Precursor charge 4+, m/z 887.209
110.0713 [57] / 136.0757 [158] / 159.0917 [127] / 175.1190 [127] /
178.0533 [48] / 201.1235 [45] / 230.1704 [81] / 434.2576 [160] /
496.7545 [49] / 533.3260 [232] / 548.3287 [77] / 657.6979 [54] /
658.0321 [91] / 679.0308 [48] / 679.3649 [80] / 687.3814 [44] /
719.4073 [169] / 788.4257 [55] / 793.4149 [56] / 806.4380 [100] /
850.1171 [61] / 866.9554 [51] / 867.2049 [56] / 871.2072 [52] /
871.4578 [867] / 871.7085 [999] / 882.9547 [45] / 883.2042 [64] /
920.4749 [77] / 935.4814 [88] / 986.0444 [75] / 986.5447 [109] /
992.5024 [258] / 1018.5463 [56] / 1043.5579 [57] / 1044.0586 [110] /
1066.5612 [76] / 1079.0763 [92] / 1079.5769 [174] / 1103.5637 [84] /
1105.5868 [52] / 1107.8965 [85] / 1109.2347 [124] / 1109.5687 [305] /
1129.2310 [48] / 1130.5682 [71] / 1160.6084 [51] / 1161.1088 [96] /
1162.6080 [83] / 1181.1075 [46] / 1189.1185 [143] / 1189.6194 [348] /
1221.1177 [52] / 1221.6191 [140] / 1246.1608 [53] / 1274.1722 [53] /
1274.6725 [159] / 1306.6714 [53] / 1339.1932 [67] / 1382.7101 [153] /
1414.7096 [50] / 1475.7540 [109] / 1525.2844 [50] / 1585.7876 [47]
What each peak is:
- y_1, 175.1190
- y_14+++, 679.0308
- y_18++, 1221.1177
- b_1, 434.2576
- b_2, 533.3260
- b_3, 719.4073
- b_4, 806.4380
- b_5, 935.4814
- b_6, 992.5024
- b_7, 1105.5868
- b_8, 1162.6080
- b_17++, 1103.5637
- y_18-CH4SO++, 1189.1185
- b_4-H2O, 788.4257
- p-CH4SO++++, 871.2072
- p-NH3++++, 882.9547
- imm Y, 136.0757
- imm W, 159.0917
- y_14+++ 13C, 679.3649
- p-NH3++++ 13C, 883.2042
- y_18-CH4SO++ 13C, 1189.6194
- y_18++ 13C, 1221.6191
Top candidate: (+304.21)-EVWSEGLGYADVENRVPC(+57.02)K(+304.21)PETVM(+15.99)R
Probability: 90%
Other possibilities: none
Explained intensity: 34% | Backbone bonds with an ion: 11 of 24 | Protein match: Serine beta-lactamase-like protein LACTB, mitochondrial (Lactb, Q9EP89) | Location: 135-159 | Organism: Mus musculus | Order taken from the database: Y9-D11, V12-P17, C18-M24

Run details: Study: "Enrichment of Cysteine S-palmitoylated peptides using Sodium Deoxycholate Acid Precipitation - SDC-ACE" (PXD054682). Species in the dataset: Acyrthosiphon pisum and Mus musculus. Sample details: material: tissue membrane protein fraction (pooled TMT mix of six tissues); tmt channels: kidney, heart, brain, liver, brown adipose tissue, white adipose tissue (2 replicates each), tissue mixture; extract: SDC-ACE enriched de-palmitoylated peptides; method: TMTpro labelling, high pH RP fractionation, Orbitrap Exploris 480, HCD; fraction: high pH fraction 04. Peptides were generated by digestion with trypsin. Fragmented by HCD.